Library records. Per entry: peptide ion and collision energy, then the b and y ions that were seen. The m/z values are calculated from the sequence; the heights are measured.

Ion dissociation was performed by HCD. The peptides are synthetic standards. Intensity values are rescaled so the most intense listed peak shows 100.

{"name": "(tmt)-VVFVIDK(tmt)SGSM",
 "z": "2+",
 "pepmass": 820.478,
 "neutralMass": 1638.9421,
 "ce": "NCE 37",
 "ions": [[329.239, 100.0, "b(1)"], [428.307, 56.0, "b(2)"], [575.375, 54.0, "b(3)"], [673.926, 7.0, "b(8)^2"], [674.444, 34.0, "b(4)"], [702.437, 4.0, "b(9)^2"], [738.402, 46.0, "y(5)"], [745.953, 6.0, "b(10)^2"], [787.528, 14.0, "b(5)"], [853.429, 15.0, "y(6)"], [902.555, 24.0, "b(6)"], [966.513, 19.0, "y(7)"], [1065.581, 13.0, "y(8)"], [1212.650, 15.0, "y(9)"], [1311.718, 14.0, "y(10)"]]}

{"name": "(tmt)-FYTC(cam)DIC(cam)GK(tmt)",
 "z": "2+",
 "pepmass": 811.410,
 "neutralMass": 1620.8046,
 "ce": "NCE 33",
 "ions": [[376.276, 26.0, "y(1)"], [377.239, 100.0, "b(1)"], [433.297, 46.0, "y(2)"], [540.302, 54.0, "b(2)"], [593.328, 69.0, "y(3)"], [641.350, 26.0, "b(3)"], [706.412, 92.0, "y(4)"], [801.380, 11.0, "b(4)"], [821.439, 22.0, "y(5)"], [916.407, 96.0, "b(5)"], [981.469, 26.0, "y(6)"], [1029.491, 21.0, "b(6)"], [1082.517, 35.0, "y(7)"], [1189.522, 13.0, "b(7)"], [1245.581, 40.0, "y(8)"]]}

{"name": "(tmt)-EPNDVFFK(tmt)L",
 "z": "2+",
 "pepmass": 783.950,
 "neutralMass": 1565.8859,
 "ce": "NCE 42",
 "ions": [[359.213, 100.0, "b(1)"], [456.266, 4.0, "b(2)"], [489.360, 28.0, "y(2)"], [570.308, 6.0, "b(3)"], [636.428, 24.0, "y(3)"], [685.335, 60.0, "b(4)"], [718.403, 3.0, "b(8)^2"], [783.497, 23.0, "y(4)"], [784.404, 11.0, "b(5)"], [882.565, 12.0, "y(5)"], [931.472, 9.0, "b(6)"], [997.592, 3.0, "y(6)"], [1078.541, 5.0, "b(7)"], [1111.635, 3.0, "y(7)"], [1208.688, 12.0, "y(8)"]]}

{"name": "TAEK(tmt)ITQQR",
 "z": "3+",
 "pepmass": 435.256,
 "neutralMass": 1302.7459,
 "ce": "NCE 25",
 "ions": [[173.092, 34.0, "b(2)"], [175.119, 4.0, "y(1)"], [266.646, 2.0, "y(4)^2"], [302.135, 6.0, "b(3)"], [303.178, 4.0, "y(2)"], [323.188, 1.0, "y(5)^2"], [330.200, 34.0, "b(4)^2"], [386.742, 5.0, "b(5)^2"], [431.236, 20.0, "y(3)"], [437.266, 2.0, "b(6)^2"], [501.816, 37.0, "y(6)^2"], [532.284, 65.0, "y(4)"], [566.338, 100.0, "y(7)^2"], [601.856, 20.0, "y(8)^2"], [645.368, 27.0, "y(5)"], [659.393, 13.0, "b(4)"]]}

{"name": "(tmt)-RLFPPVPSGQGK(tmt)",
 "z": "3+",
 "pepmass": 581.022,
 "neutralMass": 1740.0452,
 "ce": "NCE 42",
 "ions": [[193.639, 7.0, "b(1)^2"], [250.181, 4.0, "b(2)^2"], [323.716, 15.0, "b(3)^2"], [372.242, 100.0, "b(4)^2"], [376.276, 10.0, "y(1)"], [386.271, 8.0, "b(1)"], [401.735, 7.0, "y(6)^2"], [420.768, 90.0, "b(5)^2"], [433.297, 31.0, "y(2)"], [470.303, 8.0, "b(6)^2"], [499.355, 3.0, "b(2)"], [518.829, 1.0, "b(7)^2"], [561.356, 7.0, "y(3)"], [562.345, 2.0, "b(8)^2"], [618.377, 19.0, "y(4)"], [646.424, 9.0, "b(3)"], [705.409, 26.0, "y(5)"], [743.477, 1.0, "b(4)"], [802.462, 34.0, "y(6)"], [840.529, 3.0, "b(5)"], [901.530, 2.0, "y(7)"], [939.598, 6.0, "b(6)"]]}

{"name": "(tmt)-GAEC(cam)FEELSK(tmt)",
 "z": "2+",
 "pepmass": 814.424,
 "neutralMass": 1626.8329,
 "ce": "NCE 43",
 "ions": [[287.192, 75.0, "b(1)"], [358.229, 75.0, "b(2)"], [376.276, 78.0, "y(1)"], [463.308, 89.0, "y(2)"], [487.271, 100.0, "b(3)"], [576.392, 54.0, "y(3)"], [647.302, 73.0, "b(4)"], [705.434, 38.0, "y(4)"], [794.370, 39.0, "b(5)"], [834.477, 22.0, "y(5)"], [923.413, 64.0, "b(6)"], [981.545, 12.0, "y(6)"], [1052.456, 60.0, "b(7)"], [1141.576, 12.0, "y(7)"], [1165.540, 11.0, "b(8)"], [1252.572, 11.0, "b(9)"], [1270.619, 13.0, "y(8)"], [1341.656, 4.0, "y(9)"]]}

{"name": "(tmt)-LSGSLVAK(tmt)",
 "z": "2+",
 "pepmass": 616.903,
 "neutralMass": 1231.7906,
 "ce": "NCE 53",
 "ions": [[343.254, 87.0, "b(1)"], [376.276, 50.0, "y(1)"], [430.286, 41.0, "b(2)"], [447.313, 42.0, "y(2)"], [487.308, 52.0, "b(3)"], [574.340, 100.0, "b(4)"], [687.424, 22.0, "b(5)"], [786.492, 5.0, "b(6)"]]}

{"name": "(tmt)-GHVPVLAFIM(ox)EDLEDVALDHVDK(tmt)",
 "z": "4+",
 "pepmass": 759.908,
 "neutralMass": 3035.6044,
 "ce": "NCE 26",
 "ions": [[310.690, 8.0, "b(4)^2"], [360.224, 30.0, "b(5)^2"], [376.276, 13.0, "y(1)"], [416.766, 46.0, "b(6)^2"], [452.284, 100.0, "b(7)^2"], [478.274, 7.0, "y(6)^2"], [491.303, 7.0, "y(2)"], [523.319, 23.0, "b(3)"], [525.819, 62.0, "b(8)^2"], [563.327, 8.0, "y(8)^2"], [582.361, 19.0, "b(9)^2"], [620.840, 7.0, "y(9)^2"], [625.307, 20.0, "y(14)^3"], [655.878, 23.0, "b(10)^2"], [663.001, 18.0, "y(15)^3"], [685.362, 17.0, "y(10)^2"], [712.024, 15.0, "y(16)^3"], [719.440, 9.0, "b(5)"], [720.400, 9.0, "b(11)^2"], [741.904, 15.0, "y(11)^2"], [799.417, 32.0, "y(12)^2"], [832.524, 13.0, "b(6)"], [838.771, 10.0, "y(20)^3"], [863.938, 37.0, "y(13)^2"], [903.561, 15.0, "b(7)"], [937.456, 93.0, "y(14)^2"], [993.998, 31.0, "y(15)^2"], [1050.630, 10.0, "b(8)"], [1067.532, 27.0, "y(16)^2"], [1103.051, 11.0, "y(17)^2"]]}

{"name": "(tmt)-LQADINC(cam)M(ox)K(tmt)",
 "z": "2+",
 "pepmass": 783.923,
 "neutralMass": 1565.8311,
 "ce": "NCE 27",
 "ions": [[343.254, 81.0, "b(1)"], [376.276, 29.0, "y(1)"], [471.313, 46.0, "b(2)"], [523.311, 10.0, "y(2)"], [542.350, 23.0, "b(3)"], [612.799, 3.0, "y(8)^2"], [657.377, 100.0, "b(4)"], [683.342, 10.0, "y(3)"], [770.461, 28.0, "b(5)"], [797.385, 21.0, "y(4)"], [884.504, 14.0, "b(6)"], [910.469, 40.0, "y(5)"], [1025.496, 13.0, "y(6)"], [1044.535, 7.0, "b(7)"], [1096.533, 13.0, "y(7)"], [1191.570, 4.0, "b(8)"], [1224.591, 18.0, "y(8)"]]}

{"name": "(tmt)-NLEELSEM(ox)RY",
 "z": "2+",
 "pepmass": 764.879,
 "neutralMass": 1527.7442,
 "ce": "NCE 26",
 "ions": [[182.081, 5.0, "y(1)"], [338.182, 12.0, "y(2)"], [344.213, 56.0, "b(1)"], [457.297, 45.0, "b(2)"], [485.218, 85.0, "y(3)"], [586.340, 64.0, "b(3)"], [614.260, 4.0, "y(4)"], [674.342, 55.0, "b(9)^2"], [701.292, 13.0, "y(5)"], [715.382, 98.0, "b(4)"], [814.376, 30.0, "y(6)"], [828.466, 56.0, "b(5)"], [915.498, 30.0, "b(6)"], [943.419, 19.0, "y(7)"], [1044.541, 100.0, "b(7)"], [1072.462, 14.0, "y(8)"], [1185.546, 15.0, "y(9)"], [1191.576, 8.0, "b(8)"]]}

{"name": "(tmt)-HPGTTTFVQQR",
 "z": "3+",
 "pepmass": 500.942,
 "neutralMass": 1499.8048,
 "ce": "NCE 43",
 "ions": [[175.119, 15.0, "y(1)"], [184.118, 4.0, "b(1)^2"], [232.645, 4.0, "b(2)^2"], [261.155, 16.0, "b(3)^2"], [303.178, 11.0, "y(2)"], [311.679, 2.0, "b(4)^2"], [367.229, 100.0, "b(1)"], [431.236, 17.0, "y(3)"], [464.282, 1.0, "b(2)"], [521.303, 7.0, "b(3)"], [530.305, 25.0, "y(4)"], [622.351, 2.0, "b(4)"], [677.373, 20.0, "y(5)"], [778.421, 14.0, "y(6)"], [879.468, 5.0, "y(7)"], [980.516, 3.0, "y(8)"], [1037.537, 3.0, "y(9)"]]}